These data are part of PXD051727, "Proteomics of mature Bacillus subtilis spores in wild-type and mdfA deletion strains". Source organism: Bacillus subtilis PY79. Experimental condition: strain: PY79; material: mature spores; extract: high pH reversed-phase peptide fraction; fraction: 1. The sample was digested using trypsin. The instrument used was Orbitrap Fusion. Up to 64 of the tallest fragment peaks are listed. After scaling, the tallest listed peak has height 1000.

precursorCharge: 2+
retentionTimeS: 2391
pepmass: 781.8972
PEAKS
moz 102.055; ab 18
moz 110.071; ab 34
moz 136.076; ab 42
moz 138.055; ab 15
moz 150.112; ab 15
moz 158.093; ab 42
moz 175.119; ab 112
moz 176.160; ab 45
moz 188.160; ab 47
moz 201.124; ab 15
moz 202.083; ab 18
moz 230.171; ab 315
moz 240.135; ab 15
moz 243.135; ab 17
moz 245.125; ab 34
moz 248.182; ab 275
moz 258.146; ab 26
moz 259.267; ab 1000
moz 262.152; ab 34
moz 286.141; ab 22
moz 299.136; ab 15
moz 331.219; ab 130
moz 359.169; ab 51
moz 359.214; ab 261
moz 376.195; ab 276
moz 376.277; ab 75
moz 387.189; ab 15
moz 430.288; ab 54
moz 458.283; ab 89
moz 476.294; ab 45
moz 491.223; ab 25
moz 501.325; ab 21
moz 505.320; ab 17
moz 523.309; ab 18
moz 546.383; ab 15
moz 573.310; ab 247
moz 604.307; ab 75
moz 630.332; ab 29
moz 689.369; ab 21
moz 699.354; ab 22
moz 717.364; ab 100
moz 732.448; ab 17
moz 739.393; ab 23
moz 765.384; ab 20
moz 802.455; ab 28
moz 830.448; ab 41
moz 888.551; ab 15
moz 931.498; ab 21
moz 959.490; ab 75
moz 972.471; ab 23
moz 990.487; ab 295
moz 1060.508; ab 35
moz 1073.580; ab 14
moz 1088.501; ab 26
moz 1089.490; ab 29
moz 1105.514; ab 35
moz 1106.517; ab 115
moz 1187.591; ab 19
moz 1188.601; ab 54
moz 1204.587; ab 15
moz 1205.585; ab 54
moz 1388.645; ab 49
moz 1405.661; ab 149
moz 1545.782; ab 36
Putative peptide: (+229.16)-EVDGSIELDNSR (confidence 99%)
Mods: a TMT 6/10/11-plex tag on the N-terminus
Molecular formula: C61[13C]4H108N17[15N]O26
Monoisotopic mass: 1561.7787 Da
Precursor error: +0.8 ppm
From protein: Uncharacterized oxidoreductase YccK (yccK, P46905)
Taxon: Bacillus subtilis
Residues the ladder does not order: none
Labelled peaks:
175.12	y1
262.15	y2
376.20	y3
491.22	y4
604.31	y5
990.49	y9
1105.51	y10
1204.59	y11
359.21	b1
458.28	b2
573.31	b3
630.33	b4
717.36	b5
830.45	b6
959.49	b7
158.09	y1-NH3
245.13	y2-NH3
359.17	y3-NH3
972.47	y9-H2O
699.35	b5-H2O
331.22	a1
430.29	a2
689.37	a5
802.46	a6
931.50	a7
201.12	int. SI
202.08	int. NS
240.14	int. GSI-H2O
243.14	int. IE
258.15	int. GSI
387.19	int. GSIE
102.06	Imm-E
230.17	tag ion